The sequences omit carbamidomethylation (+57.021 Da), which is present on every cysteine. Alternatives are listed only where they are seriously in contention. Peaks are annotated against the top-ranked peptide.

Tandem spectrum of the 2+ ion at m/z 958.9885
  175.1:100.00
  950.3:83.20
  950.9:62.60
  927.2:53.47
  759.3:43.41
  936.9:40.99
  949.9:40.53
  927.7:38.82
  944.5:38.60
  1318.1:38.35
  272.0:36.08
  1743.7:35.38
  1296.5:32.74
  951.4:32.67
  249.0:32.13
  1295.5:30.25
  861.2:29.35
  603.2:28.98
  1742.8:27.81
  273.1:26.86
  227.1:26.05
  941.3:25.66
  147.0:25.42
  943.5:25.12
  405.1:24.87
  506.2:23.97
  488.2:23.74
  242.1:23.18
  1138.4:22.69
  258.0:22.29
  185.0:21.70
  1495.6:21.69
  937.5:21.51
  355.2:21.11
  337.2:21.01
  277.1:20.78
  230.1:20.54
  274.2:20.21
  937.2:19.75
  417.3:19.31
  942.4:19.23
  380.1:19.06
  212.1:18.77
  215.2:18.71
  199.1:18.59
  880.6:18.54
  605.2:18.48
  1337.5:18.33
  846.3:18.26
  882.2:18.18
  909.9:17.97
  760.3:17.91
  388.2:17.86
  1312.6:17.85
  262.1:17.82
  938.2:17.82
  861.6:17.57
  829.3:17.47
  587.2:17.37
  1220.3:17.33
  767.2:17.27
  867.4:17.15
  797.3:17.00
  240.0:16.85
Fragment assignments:
175.1 → y1
417.3 → y3
603.2 → y5
759.3 → y6
1312.6 → y11
277.1 → b2
405.1 → b3
506.2 → b4
605.2 → b5
1742.8 → b15
943.5 → y8-H2O
944.5 → y8-NH3
1295.5 → y11-NH3
1495.6 → y13-NH3
388.2 → b3-NH3
488.2 → b4-H2O
587.2 → b5-H2O
1296.5 → b11-H2O
249.0 → a2
950.3 → precursor-H2O 2+
950.9 → precursor-NH3 2+
760.3 → y6 M+1
1743.7 → b15 M+1
Suggested sequence: YIQTVYSTSDRSVIER
Est. probability: 99%
Formula: C83H133N23O29
Precursor error: -0.8 ppm
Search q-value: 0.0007
Protein match: Sciellin (SCEL, O95171)
Residues: 603-618
Taxon: Homo sapiens
Order taken from the database: Y1-I2, Y6-D10, S12-V13, I14-E15

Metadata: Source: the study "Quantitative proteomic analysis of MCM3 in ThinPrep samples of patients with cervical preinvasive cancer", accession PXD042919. Sample species: Homo sapiens. Sample conditions: material: cervical cytology cells (ThinPrep liquid-based sample); method: Orbitrap Fusion Lumos, DDA. The protease used was trypsin. MS2 resolution: low (0.5 m/z tolerance).